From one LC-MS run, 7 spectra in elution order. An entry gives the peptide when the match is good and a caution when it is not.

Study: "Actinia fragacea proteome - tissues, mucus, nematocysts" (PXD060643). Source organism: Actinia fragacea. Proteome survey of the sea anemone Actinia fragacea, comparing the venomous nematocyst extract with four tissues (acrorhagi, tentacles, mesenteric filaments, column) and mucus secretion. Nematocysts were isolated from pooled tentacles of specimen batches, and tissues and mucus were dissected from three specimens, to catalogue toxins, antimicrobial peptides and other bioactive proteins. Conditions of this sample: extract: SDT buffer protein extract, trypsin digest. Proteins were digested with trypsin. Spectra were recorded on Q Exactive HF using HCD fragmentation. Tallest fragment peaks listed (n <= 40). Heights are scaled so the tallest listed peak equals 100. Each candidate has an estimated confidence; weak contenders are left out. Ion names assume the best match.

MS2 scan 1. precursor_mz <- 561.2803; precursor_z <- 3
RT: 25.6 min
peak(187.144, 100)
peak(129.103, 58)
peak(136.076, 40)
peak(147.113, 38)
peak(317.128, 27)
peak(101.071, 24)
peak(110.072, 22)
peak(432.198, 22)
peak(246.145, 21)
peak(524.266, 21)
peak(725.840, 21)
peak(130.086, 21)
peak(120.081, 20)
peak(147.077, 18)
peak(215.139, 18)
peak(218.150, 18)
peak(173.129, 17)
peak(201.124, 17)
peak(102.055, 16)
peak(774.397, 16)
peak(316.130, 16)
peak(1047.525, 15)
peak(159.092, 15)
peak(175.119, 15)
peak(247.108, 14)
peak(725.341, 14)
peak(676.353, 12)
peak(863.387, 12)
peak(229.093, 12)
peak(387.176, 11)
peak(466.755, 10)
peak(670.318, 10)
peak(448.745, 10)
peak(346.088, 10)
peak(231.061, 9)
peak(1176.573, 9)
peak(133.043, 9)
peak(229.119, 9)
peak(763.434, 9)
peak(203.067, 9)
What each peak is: immonium Q 101.07, immonium E 102.06, y1-H2O 129.10, y1-NH3 130.09, immonium C(cam) 133.04, immonium Y 136.08, y1 147.11, a2 187.14, b2 215.14, y8^2 466.76, y9^2 524.27, y11^2 670.32, y12-H2O^2 725.34, y12-NH3^2 725.84, y9 1047.53, y10 1176.57
Best match: TIQYEN[Deamidated]C[Carbamidomethyl]ASRPTIK
Chance of being right: 0.90

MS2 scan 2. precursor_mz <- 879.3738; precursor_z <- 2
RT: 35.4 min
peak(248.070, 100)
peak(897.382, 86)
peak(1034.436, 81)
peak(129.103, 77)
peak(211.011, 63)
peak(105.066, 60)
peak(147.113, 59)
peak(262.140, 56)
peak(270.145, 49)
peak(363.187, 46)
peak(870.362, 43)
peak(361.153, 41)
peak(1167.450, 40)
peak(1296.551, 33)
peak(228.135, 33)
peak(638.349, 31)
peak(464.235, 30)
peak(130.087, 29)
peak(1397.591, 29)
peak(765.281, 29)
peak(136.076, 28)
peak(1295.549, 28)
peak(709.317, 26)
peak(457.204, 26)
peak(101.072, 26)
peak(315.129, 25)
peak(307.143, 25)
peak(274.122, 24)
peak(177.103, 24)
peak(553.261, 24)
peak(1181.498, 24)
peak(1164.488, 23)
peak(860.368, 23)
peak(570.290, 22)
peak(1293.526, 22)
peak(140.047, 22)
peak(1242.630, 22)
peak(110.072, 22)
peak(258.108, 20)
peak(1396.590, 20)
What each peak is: immonium H 110.07, y1-H2O 129.10, y1-NH3 130.09, y1 147.11, b2 248.07, y2 262.14, internal C[Carbamidomethyl]L 274.12, b3 361.15, y3 363.19, y4 464.24, y6 709.32, b7 860.37, precursor-NH3^2 870.36, y8 897.38, y9 1034.44, y10-NH3 1164.49, y10 1181.50, b11 1293.53, y11 1295.55, y11 M+1 1296.55, y12 1396.59, y12 M+1 1397.59
Best match: SC[Carbamidomethyl]LTNFHGMNMTTDK at M+1
Chance of being right: 0.90

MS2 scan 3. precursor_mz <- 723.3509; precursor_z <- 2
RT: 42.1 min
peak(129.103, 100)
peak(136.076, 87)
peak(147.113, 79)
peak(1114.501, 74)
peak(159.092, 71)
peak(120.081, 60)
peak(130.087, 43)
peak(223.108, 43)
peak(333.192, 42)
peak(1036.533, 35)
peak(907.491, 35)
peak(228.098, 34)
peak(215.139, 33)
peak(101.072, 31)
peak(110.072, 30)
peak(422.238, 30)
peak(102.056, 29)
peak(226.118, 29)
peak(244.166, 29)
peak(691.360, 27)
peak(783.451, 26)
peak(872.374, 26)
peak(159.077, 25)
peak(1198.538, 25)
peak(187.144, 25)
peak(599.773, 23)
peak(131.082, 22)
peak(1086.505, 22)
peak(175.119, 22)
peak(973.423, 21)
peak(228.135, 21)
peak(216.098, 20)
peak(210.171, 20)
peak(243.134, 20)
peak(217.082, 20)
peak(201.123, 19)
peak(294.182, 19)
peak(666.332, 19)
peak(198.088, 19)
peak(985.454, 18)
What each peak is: immonium E 102.06, immonium F 120.08, y1-H2O 129.10, y1-NH3 130.09, a2 131.08, immonium Y 136.08, y1 147.11, b2 159.08, b3-H2O 228.10, y2 294.18, y4 422.24, y8 907.49, y9 1036.53
Best match: GTSYEDELKGAFK at M+1
Chance of being right: 0.99

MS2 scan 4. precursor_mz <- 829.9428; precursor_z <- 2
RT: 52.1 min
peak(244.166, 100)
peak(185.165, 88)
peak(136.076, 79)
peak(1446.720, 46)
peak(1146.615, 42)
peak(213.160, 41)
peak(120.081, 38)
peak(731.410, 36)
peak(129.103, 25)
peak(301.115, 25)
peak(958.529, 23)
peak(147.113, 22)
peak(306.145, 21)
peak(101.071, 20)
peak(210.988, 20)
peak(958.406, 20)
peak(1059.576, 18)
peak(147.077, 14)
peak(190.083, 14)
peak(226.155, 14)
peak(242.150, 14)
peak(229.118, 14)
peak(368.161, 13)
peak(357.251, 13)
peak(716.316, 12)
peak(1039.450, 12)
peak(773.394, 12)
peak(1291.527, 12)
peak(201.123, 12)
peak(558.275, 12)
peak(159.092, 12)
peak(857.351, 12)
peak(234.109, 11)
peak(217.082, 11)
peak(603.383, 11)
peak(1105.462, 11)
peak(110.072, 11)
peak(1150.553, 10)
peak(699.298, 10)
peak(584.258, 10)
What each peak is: immonium Q 101.07, y1-H2O 129.10, y1 147.11, immonium W 159.09, a2 185.17, b2 213.16, y2-H2O 226.16, y2 244.17, internal N[Deamidated]GQ 301.12, y3 357.25, y6 731.41, y14^2 773.39, y8 958.53, y9 1059.58, y10 1146.62, y13 1446.72
Best match: IVN[Deamidated]GQSTQVSWTLPK
Chance of being right: 0.98

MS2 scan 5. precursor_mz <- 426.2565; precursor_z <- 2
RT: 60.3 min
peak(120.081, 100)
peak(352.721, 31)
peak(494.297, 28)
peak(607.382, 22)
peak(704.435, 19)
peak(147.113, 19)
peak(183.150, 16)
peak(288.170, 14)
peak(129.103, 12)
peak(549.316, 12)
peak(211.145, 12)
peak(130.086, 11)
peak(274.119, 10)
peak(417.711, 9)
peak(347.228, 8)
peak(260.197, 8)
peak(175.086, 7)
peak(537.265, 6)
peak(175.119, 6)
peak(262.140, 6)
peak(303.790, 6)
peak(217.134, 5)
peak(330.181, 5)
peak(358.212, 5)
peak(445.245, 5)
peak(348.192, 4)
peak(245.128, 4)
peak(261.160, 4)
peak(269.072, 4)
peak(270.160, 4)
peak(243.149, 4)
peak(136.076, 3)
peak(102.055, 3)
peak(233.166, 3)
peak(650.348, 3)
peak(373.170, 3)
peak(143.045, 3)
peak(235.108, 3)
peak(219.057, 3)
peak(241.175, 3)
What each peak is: immonium F 120.08, y1-H2O 129.10, y1-NH3 130.09, y1 147.11, internal PL-CO 183.15, internal PL 211.15, a2 217.13, internal LF-CO 233.17, internal FS 235.11, b2 245.13, y2 260.20, internal LF 261.16, internal LFS-H2O 330.18, y3 347.23, internal LFS 348.19, y6^2 352.72, b3 358.21, internal PLFS 445.25, y4 494.30, y5 607.38, y6 704.44
Best match: FPLFSLK
Chance of being right: 0.99

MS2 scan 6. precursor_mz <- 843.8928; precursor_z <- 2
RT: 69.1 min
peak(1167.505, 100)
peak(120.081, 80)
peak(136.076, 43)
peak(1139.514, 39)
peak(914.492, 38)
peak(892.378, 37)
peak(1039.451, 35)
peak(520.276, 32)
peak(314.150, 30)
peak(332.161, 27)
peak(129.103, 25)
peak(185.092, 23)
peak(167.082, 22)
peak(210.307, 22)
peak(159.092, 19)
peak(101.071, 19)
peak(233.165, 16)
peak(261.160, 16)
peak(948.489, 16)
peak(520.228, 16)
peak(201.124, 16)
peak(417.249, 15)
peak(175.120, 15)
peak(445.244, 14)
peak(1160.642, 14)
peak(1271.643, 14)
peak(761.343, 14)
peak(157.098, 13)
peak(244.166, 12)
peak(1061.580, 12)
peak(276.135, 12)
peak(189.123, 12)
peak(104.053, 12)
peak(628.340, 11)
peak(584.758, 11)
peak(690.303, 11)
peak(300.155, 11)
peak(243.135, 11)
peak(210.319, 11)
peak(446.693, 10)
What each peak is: immonium Q 101.07, immonium M 104.05, immonium F 120.08, y2 189.12, internal PSF-H2O 314.15, internal PSF 332.16, internal PSFL 445.24, b7^2 446.69, b8^2 520.23, y5 520.28, b5 690.30, b6 761.34, b7 892.38, b8 1039.45, a9 1139.51, b9 1167.51
Best match: FRC[Carbamidomethyl]PEAMFQPSFLG
Chance of being right: 0.90

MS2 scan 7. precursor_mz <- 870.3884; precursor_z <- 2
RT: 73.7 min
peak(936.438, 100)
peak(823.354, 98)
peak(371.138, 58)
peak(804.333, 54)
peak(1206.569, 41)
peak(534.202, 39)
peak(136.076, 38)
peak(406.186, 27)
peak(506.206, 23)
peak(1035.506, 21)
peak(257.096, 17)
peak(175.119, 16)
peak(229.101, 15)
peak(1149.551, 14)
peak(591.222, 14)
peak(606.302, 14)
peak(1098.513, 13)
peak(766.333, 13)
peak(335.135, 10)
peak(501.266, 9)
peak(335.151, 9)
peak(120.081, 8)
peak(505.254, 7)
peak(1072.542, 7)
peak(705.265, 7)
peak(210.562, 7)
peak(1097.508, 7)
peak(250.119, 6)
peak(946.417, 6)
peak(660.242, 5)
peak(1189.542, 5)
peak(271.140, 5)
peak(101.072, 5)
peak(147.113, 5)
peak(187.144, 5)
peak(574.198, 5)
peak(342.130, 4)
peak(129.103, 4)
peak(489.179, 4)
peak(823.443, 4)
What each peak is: immonium Y 136.08, y1 175.12, a2 229.10, b2 257.10, internal GNV 271.14, internal NYG 335.14, y2 335.15, b3 371.14, y3 406.19, y4 505.25, a4 506.21, b4 534.20, b5-NH3 574.20, b5 591.22, y5 606.30, b6 705.27, y6 766.33, b7 804.33, y7 823.35, y8 936.44, y9 1035.51, y10 1149.55, y11-NH3 1189.54, y11 1206.57
Best match: C[Pyro-carbamidomethyl]INYGNVLGC[Carbamidomethyl]TVAC[Carbamidomethyl]R
Chance of being right: 0.75
Close rivals: none of these, probability 0.25